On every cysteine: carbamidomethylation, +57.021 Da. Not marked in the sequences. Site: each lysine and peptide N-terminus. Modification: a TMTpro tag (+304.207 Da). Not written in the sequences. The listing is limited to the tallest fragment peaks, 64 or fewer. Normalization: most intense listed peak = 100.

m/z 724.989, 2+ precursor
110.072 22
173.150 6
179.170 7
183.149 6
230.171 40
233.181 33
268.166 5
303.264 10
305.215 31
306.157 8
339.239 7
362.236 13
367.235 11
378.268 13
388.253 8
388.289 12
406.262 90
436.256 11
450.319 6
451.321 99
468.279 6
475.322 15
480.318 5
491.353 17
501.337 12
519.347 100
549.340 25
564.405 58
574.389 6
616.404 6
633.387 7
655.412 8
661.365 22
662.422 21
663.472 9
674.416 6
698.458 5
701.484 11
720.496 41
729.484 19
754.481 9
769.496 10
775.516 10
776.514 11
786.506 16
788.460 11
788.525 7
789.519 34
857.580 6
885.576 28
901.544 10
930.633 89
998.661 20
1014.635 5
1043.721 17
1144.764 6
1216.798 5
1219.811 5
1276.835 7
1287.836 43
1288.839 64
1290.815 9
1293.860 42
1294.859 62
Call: TLPLGVLK
Confidence: 0.99
Calculated monoisotopic mass: 1447.9623 Da
Intensity explained: 51%
Taxon: Homo sapiens
Observed mass: 1447.963 Da
Stretches of unproven order: none
Annotated peaks: y(1) +K 451.321, y(2) +L 564.405, y(3) +V 663.472, y(4) +G 720.496, y(6) +PL 930.633, y(7) +L 1043.721, b(1) +T 406.262, b(2) +L 519.347, b(3) +P 616.404, b(4) +L 729.484, b(5) +G 786.506, b(6) +V 885.576, b(7) +L 998.661, b(2)-H2O 501.337, a(1) 378.268, a(2) 491.353, a(6) 857.580, int. PLG 268.166, int. PLGV 367.235, int. PLGVL 480.318, whole tag 305.215

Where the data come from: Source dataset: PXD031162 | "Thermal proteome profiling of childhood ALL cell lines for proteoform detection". Species: Homo sapiens. Recorded for this sample: material: cells; health: childhood B cell precursor acute lymphoblastic leukemia; extract: soluble protein after heat treatment; fraction: 57. Digestion protease: trypsin. Spectra from Q Exactive HF, fragmentation method HCD.